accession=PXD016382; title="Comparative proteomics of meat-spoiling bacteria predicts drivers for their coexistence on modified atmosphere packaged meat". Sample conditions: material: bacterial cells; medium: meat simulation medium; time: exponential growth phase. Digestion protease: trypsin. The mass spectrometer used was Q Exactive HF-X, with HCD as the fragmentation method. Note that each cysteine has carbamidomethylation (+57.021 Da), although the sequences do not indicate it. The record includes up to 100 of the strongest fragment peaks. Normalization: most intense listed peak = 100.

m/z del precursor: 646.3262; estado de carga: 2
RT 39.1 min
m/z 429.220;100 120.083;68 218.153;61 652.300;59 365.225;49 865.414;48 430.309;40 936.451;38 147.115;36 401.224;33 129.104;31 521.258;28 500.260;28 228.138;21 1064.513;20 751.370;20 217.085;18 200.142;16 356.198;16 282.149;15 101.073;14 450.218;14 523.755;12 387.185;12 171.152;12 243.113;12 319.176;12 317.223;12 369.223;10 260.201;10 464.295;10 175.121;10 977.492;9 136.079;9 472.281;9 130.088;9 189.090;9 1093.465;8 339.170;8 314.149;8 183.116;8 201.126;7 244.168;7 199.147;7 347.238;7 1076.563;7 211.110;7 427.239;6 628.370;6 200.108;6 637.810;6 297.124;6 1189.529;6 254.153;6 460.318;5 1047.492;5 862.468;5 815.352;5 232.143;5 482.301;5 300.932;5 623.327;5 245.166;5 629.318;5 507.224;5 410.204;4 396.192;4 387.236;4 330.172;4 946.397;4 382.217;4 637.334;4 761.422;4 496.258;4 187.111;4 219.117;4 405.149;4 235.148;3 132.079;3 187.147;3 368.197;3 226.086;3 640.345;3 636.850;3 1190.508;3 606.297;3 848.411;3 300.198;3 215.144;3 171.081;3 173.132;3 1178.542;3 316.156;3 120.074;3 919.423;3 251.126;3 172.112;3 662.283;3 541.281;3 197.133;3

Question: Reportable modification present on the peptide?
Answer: No.

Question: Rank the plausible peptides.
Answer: LNQANVMAMSGR
Certainty: confident, 99%

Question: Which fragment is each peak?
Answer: 101.07 -> imm. Q, 175.12 -> y1, 200.14 -> a2, 211.11 -> b2-NH3, 228.14 -> b2, 232.14 -> y2, 314.15 -> int(NQA), 319.18 -> y3, 339.17 -> b3-NH3, 356.20 -> b3, 427.24 -> b4, 450.22 -> y4, 521.26 -> y5, 523.76 -> y10-H2O^2, 541.28 -> b5, 623.33 -> b6-NH3, 637.81 -> precursor-NH3^2, 640.35 -> b6, 652.30 -> y6, 751.37 -> y7, 865.41 -> y8, 919.42 -> y9-NH3, 936.45 -> y9, 1047.49 -> y10-NH3, 1064.51 -> y10

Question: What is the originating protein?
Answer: Potassium-transporting ATPase ATP-binding subunit (kdpB, A0A2X0RXI4, Brochothrix thermosphacta), residues 283 to 294.